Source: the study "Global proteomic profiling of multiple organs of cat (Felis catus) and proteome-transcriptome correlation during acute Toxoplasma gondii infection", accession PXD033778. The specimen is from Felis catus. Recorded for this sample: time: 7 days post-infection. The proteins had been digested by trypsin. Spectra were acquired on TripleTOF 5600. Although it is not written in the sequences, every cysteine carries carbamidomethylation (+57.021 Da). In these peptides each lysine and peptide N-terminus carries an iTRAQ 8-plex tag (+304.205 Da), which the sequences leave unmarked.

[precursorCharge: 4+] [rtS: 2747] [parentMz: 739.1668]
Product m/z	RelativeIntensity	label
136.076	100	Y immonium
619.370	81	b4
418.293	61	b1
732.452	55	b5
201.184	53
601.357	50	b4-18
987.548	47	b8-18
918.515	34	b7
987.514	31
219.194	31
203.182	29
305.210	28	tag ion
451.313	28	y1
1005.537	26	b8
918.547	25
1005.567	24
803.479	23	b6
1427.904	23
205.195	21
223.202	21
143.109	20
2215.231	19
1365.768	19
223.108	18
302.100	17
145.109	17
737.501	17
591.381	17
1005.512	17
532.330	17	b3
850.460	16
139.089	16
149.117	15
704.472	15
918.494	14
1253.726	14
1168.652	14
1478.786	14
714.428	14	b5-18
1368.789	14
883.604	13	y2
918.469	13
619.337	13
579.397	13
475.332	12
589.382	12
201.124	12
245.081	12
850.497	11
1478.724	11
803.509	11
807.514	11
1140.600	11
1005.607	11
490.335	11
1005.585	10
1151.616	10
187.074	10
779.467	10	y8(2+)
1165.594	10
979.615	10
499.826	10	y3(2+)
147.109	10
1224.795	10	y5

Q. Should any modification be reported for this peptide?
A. No, there is none to report.

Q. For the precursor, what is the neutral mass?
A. Computed: 2952.638 Da. Method: (m/z − 1.00728) × 4.

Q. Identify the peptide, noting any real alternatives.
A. LGGSLADSYLDEGFLLDKK, 0.99

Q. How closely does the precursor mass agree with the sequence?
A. The m/z calculates to 739.1717, so the error is -6.6 ppm.

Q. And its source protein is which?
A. T-complex protein 1 subunit beta (CCT2, A0ABI7WXP9), residues 205 to 223.

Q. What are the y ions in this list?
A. y1, y2, y3, y5 and y8.

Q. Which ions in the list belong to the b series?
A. b1, b3, b4, b5, b6, b7 and b8.